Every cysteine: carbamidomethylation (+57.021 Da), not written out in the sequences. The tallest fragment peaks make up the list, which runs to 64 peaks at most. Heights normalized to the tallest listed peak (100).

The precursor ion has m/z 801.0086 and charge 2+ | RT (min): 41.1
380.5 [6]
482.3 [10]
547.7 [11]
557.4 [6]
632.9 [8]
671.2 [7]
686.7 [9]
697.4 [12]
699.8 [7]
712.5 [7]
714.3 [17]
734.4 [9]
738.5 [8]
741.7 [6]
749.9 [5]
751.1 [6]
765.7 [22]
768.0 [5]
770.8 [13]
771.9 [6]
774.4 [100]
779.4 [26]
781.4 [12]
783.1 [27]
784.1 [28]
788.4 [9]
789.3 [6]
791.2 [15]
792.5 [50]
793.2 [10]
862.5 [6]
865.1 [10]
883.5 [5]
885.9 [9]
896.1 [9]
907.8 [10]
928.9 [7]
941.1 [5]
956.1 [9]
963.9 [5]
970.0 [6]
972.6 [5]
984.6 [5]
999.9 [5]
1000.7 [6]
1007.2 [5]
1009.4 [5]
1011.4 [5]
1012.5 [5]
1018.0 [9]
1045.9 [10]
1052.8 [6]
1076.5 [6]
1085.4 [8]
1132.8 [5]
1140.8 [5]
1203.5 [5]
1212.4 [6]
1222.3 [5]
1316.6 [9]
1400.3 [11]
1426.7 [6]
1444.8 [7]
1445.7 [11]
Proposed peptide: RKIAFAITAIKGVGR (near certain, 99%)
PTMs: none; Mass error: +5.6 ppm; Intensity explained: 4%; Bonds covered: 4 of 14; Protein match: Small ribosomal subunit protein uS13 (RPS18, P62269); Taxon: Homo sapiens; Order not shown by the fragments: I3-A4, F5-A9, I10-R15
Fragment matches: 883.5: b8-18 | 972.6: b9 | 1132.8: y11 | 1316.6: y13 | 1444.8: y14

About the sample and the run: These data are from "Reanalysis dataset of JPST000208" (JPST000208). Organism(s): Homo sapiens. Sample details: material: cultured cells; health: colorectal cancer; mixed cell lines: SW480 (non-metastatic) and SW620 (metastatic). Protease: trypsin. Instrument for these spectra: LTQ Orbitrap Velos. Fragment tolerance: 0.5 m/z.